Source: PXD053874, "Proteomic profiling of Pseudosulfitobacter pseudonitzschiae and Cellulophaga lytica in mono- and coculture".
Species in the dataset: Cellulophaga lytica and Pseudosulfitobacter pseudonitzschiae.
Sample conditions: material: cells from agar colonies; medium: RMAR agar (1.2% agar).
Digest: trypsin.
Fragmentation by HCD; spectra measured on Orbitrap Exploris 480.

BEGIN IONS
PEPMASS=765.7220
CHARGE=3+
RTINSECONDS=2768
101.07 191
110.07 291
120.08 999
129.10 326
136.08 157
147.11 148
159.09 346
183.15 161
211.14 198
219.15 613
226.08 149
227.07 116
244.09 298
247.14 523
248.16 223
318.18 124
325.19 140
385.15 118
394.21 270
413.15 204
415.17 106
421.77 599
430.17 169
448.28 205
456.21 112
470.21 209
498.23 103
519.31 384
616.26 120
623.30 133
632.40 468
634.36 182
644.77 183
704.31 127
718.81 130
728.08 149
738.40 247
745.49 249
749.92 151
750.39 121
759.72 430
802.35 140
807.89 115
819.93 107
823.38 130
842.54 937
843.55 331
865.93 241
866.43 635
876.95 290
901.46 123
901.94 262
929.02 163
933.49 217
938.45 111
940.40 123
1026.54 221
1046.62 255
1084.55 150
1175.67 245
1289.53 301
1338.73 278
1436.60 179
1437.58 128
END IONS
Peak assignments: 147.11 -> y1, 248.16 -> y2, 448.28 -> y4, 519.31 -> y5, 632.40 -> y6, 745.49 -> y7, 842.54 -> y8, 421.77 -> y8++, 1046.62 -> y10, 1175.67 -> y11, 1338.73 -> y12, 738.40 -> y13++, 819.93 -> y14++, 876.95 -> y15++, 933.49 -> y16++, 1026.54 -> y17++, 244.09 -> b2, 430.17 -> b3, 129.10 -> y1-H2O, 226.08 -> b2-H2O, 227.07 -> b2-NH3, 413.15 -> b3-NH3, 802.35 -> b6-H2O, 940.40 -> b7-NH3, 470.21 -> b7-H2O++, 616.26 -> b9-H2O++, 1289.53 -> b10-NH3, 644.77 -> b10-H2O++, 1436.60 -> b11-NH3, 823.38 -> b13-H2O++, 101.07 -> a1, 759.72 -> precursor-H2O+++, 183.15 -> internal-PL-CO, 211.14 -> internal-PL, 415.17 -> internal-NYH, 110.07 -> immonium H, 120.08 -> immonium F, 136.08 -> immonium Y, 159.09 -> immonium W
Proposed sequence: QDWINYHYEGFPLIASLTK
Estimated confidence: 99%
PTMs: none; Chemical formula: C109H155N25O30; Calculated mass: 2294.1372 Da; Bond coverage: 15 of 18; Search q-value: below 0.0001; Organism: Cellulophaga lytica; Observed mass: 2294.144 Da; Stretches of unproven order: Q1-D2, G10-F11, S16-L17